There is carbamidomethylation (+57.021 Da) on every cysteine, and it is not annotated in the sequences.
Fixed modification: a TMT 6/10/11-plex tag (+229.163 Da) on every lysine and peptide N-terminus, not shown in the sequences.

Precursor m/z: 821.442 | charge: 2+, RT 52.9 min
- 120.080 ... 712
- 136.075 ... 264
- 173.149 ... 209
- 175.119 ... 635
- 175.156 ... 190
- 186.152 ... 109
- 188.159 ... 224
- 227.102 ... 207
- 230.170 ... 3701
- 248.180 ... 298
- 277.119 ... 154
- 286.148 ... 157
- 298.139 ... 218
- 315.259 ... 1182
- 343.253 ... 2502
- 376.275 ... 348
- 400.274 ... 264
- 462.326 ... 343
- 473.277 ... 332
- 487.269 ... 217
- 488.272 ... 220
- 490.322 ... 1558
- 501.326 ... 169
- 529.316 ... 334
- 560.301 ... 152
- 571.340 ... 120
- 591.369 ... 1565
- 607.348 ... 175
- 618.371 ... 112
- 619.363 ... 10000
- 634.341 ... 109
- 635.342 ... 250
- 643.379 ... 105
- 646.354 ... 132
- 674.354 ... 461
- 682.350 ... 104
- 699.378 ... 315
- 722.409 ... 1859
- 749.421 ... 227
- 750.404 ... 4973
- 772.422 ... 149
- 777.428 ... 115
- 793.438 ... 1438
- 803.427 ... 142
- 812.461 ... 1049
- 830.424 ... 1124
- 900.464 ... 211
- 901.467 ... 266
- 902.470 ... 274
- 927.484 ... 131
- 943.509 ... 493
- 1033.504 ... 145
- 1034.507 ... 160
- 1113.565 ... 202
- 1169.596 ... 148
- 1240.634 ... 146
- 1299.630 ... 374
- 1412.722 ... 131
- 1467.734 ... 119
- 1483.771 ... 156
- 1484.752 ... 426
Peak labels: 175.119 [y1], 230.170 [intact tag], 286.148 [y2-NH3], 298.139 [internal PEA], 315.259 [a1], 343.253 [b1], 400.274 [b2], 473.277 [y4], 501.326 [a3], 529.316 [b3], 682.350 [y6-NH3], 699.378 [y6], 812.461 [y7], 830.424 [b5], 927.484 [y8], 943.509 [b6], 1113.565 [y9], 1169.596 [b8], 1240.634 [b9], 1299.630 [y11]
Suggested sequence: LGEWDLPEAVQR - 0.99
Modifications: only the fixed ones
Chemical formula: C71[13C]4H117N18[15N]O22
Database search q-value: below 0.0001
Precursor neutral mass: 1640.869 Da

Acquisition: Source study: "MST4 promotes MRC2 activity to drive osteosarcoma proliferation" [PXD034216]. Sample organism: Homo sapiens. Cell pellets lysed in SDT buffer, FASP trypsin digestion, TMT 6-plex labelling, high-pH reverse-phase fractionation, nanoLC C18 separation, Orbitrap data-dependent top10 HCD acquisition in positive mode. Experimental condition: strain: SaOS-2; material: osteosarcoma cells; tmt mix: MST4 overexpression and empty vector control, three replicates each. Protease: trypsin. The fragmentation method was HCD, and the measurements were made on Orbitrap Fusion.